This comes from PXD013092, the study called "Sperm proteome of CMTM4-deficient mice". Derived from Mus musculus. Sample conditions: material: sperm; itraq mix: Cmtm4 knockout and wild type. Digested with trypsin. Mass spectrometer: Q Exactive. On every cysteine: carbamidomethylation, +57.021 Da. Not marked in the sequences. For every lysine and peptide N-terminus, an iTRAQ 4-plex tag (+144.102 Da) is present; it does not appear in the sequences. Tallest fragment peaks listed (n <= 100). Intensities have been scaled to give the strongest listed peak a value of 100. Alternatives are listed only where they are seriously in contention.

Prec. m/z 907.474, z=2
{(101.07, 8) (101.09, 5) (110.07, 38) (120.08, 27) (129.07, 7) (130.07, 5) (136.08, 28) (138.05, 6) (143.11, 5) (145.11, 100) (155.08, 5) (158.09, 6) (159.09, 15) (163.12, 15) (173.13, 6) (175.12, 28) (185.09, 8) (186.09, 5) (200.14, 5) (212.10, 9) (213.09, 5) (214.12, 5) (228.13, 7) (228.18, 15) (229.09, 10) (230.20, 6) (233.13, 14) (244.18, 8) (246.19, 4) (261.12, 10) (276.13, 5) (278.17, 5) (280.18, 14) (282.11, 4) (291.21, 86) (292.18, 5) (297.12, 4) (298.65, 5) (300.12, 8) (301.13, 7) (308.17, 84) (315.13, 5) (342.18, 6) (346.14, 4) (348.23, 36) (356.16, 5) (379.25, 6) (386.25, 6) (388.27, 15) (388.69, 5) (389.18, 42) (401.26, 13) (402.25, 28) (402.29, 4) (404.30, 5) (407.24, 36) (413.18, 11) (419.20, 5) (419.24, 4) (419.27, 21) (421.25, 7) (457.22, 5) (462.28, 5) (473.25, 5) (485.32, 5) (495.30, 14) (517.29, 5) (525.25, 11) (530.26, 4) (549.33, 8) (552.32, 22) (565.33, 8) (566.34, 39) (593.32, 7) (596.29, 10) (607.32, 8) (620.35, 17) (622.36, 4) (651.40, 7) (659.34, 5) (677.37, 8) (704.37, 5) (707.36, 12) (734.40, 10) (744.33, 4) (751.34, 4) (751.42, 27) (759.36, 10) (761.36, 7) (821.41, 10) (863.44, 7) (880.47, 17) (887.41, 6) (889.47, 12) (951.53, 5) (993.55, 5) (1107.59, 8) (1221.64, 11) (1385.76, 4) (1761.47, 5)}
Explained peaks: {"y1": 291.21, "y2": 419.27, "y3": 566.34, "y5": 751.42, "y6": 880.47, "y7": 993.55, "y8": 1107.59, "y9": 1221.64, "b1": 308.17, "b2": 407.24, "b3": 593.32, "b4": 707.36, "b5": 821.41, "y2-H2O": 401.26, "y2-NH3": 402.25, "y4-NH3": 677.37, "y5-NH3": 734.40, "y6-NH3": 863.44, "a1": 280.18, "a2": 379.25, "a3": 565.33, "internal-GQ-CO": 158.09, "internal-GQ": 186.09, "internal-NL-CO": 200.14, "internal-NL": 228.13, "internal-NN": 229.09, "internal-QF": 276.13, "internal-EGQ-H2O": 297.12, "internal-WN": 301.13, "internal-EGQ": 315.13, "internal-NNL": 342.18, "imm(Q)": 101.07, "imm(F)": 120.08, "imm(Y)": 136.08, "imm(W)": 159.09, "cleaved tag": 145.11}
Assignment: YVWNNLEGQFQK (confidence 0.99)
Molecular formula: C79[13C]6H124N20[15N]2O22 | Calculated monoisotopic mass: 1812.9403 Da | Explained intensity: 55% | Cleavages seen: 10 of 11 | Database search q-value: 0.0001 | Source protein: Probable cation-transporting ATPase 13A4 (Atp13a4, Q5XF90) | Location: 139-150 | Protein's organism: Mus musculus | Residues the ladder does not order: G8-Q9